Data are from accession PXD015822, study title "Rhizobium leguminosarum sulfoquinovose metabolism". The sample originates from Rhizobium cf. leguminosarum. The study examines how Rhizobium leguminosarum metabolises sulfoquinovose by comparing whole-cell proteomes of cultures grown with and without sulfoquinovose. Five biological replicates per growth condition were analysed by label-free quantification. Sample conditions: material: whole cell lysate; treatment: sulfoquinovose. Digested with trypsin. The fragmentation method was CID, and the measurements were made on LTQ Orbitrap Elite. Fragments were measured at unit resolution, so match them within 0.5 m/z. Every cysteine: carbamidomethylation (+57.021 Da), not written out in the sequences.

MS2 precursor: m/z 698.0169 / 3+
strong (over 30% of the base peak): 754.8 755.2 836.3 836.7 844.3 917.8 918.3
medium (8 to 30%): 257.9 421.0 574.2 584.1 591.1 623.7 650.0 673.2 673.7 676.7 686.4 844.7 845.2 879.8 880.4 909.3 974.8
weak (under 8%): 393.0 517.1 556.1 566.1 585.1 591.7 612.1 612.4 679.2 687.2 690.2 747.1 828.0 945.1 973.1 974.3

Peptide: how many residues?
The peptide is 18 residues long.

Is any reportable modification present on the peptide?
No, none to report.

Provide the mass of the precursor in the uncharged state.
In daltons, 2091.029, from (m/z − 1.00728) × 3.

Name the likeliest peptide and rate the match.
SGLYYYVVNSQKPPFSDK
Certainty: firm

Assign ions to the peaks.
690.2 y6 | 517.1 y9^2 +SQK | 623.7 y11^2 +VN | 673.7 y12^2 +V | 754.8 y13^2 +Y | 836.3 y14^2 +Y | 917.8 y15^2 +Y | 612.4 y15^3 | 974.8 y16^2 +L | 650.0 y16^3 | 257.9 b3 +SGL | 421.0 b4 +Y | 584.1 b5 +Y | 747.1 b6 +Y | 566.1 b5-H2O | 393.0 a4 | 556.1 a5 | 574.2 y10^2 or b10^2 | 909.3 y15-NH3^2 or y15-H2O^2 | 585.1 b5+i

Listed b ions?
b3, b4, b5 and b6.

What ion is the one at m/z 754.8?
Peak m/z 754.8 -> y13^2: the last 13 residues (YVVNSQKPPFSDK), charge 2+.

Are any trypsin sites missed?
Zero.

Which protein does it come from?
Peptide ABC transporter substrate-binding protein (A4A59_30785, A0A154IB20, Rhizobium leguminosarum), residues 281 to 298; the same sequence is also encoded elsewhere (other genes: 20).